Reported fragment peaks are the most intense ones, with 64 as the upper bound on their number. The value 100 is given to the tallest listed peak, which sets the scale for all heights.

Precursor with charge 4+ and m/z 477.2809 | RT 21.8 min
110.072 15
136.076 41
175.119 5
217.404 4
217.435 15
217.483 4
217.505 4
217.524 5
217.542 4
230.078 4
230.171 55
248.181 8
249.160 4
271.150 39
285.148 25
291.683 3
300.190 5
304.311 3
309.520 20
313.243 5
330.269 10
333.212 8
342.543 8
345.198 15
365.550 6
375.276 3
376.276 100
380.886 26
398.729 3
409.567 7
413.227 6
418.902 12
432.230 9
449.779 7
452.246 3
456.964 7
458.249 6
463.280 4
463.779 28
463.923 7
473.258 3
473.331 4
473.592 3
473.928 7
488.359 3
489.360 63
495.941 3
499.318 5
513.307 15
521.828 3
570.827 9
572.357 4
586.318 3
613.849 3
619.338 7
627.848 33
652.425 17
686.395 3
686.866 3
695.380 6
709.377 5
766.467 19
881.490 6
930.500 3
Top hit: (tmt)-DSHK(tmt)VDNYLK(tmt) [0.99]
Modifications: a TMT 6/10/11-plex tag on the N-terminus, a TMT 6/10/11-plex tag on K4 and a TMT 6/10/11-plex tag on K10
Precursor error: +0.9 ppm
Bond coverage: 9 of 9
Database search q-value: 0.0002
Species: Rattus norvegicus
Precursor neutral mass: 1905.094 Da
Order taken from the database: none
Fragment annotation: y1 376.276; y2 489.360; y3 652.425; y4 766.467; y5 881.490; b1 345.198; b2 432.230; b3^2 285.148; b4^2 463.779; b4^3 309.520; b5^2 513.307; b5^3 342.543; b6^2 570.827; b6^3 380.886; b7^2 627.848; b7^3 418.902; b8^2 709.377; b8^3 473.258; b7-NH3^2 619.338; internal DN 230.078; internal K(tmt)VD 572.357; H immonium 110.072; Y immonium 136.076; intact tag 230.171; b8^3 13C 473.592

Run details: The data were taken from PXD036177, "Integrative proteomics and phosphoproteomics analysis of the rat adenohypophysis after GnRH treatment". Sample from Rattus norvegicus. Sample conditions: material: adenohypophysis; multiplexed conditions: negative control and GnRH (gonadorelin) treated. Digestion enzyme: trypsin. For these measurements the instrument was Q Exactive HF and fragmentation was done by HCD.